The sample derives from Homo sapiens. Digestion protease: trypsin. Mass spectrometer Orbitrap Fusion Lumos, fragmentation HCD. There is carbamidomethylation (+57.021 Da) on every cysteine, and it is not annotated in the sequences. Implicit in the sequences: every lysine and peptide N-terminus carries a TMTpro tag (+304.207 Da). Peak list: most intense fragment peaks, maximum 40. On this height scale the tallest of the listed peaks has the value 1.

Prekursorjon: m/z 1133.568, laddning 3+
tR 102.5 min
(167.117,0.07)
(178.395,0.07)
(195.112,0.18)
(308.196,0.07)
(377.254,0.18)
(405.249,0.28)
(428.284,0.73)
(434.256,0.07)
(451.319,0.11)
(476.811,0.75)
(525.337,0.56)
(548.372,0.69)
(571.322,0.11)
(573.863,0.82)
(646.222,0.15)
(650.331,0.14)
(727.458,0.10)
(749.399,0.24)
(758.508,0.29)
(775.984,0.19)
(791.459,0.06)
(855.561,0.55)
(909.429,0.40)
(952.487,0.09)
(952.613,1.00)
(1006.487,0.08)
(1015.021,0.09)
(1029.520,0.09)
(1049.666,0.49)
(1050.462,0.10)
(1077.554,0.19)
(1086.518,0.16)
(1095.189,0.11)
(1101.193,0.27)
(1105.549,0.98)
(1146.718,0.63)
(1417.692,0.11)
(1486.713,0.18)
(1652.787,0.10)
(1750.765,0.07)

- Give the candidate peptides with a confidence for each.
  ESEVCPVPTNS(+79.97)PS(+79.97)PPPLPPPPPLPK
Estimated probability: 0.95

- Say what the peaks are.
  m/z 167.117: int(PP-CO)
m/z 195.112: int(PP)
m/z 308.196: int(PPL)
m/z 405.249: int(PPPL)
m/z 428.284: y5++
m/z 434.256: b1
m/z 451.319: y1
m/z 476.811: y6++
m/z 525.337: y7++
m/z 548.372: y2
m/z 573.863: y8++
m/z 650.331: b3
m/z 727.458: y11++
m/z 749.399: b4
m/z 758.508: y4
m/z 775.984: y12++
m/z 855.561: y5
m/z 909.429: b5
m/z 952.613: y6
m/z 1006.487: b6
m/z 1049.666: y7
m/z 1077.554: a7
m/z 1105.549: b7
m/z 1146.718: y8
m/z 1417.692: b10
m/z 1486.713: b11-H3PO4
m/z 1750.765: b13-H3PO4

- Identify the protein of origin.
  Zinc finger and BTB domain-containing protein 21 (ZBTB21, Q9ULJ3), residues 971 to 995.

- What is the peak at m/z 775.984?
  The peak at m/z 775.984 comes from y12++, that is, the last 12 residues (PPPLPPPPPLPK), charge 2+.

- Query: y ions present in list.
  y1, y2, y4, y5, y6, y7, y8, y11 and y12.

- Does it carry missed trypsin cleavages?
  No.